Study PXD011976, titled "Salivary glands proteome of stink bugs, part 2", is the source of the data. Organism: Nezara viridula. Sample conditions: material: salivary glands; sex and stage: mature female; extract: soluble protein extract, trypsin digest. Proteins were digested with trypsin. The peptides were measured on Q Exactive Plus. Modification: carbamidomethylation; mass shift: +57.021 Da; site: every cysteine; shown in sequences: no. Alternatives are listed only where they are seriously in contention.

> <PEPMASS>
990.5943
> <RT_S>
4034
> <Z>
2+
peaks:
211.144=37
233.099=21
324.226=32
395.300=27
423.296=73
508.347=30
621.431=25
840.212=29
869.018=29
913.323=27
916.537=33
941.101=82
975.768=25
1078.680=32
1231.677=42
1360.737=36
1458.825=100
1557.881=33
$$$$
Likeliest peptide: LPLVVVQSVEGVLAASSALK - probable
Chemical formula: C90H158N22O27; Error: +3.7 ppm; Backbone bonds with an ion: 7 of 19; Protein: Ubiquitin carboxyl-terminal hydrolase (NEZAVI_LOCUS6695, A0A9P0H709); Residues: 134-153; Organism: Nezara viridula; Residues whose order the peaks leave open: L1-P2, S8-E10, G11-K20
Labelled peaks:
* 211.144 = b2
* 324.226 = b3
* 395.300 = a4
* 423.296 = b4
* 508.347 = internal-PLVVV
* 621.431 = b6
* 916.537 = y10
* 1231.677 = y13
* 1458.825 = y15
* 1557.881 = y16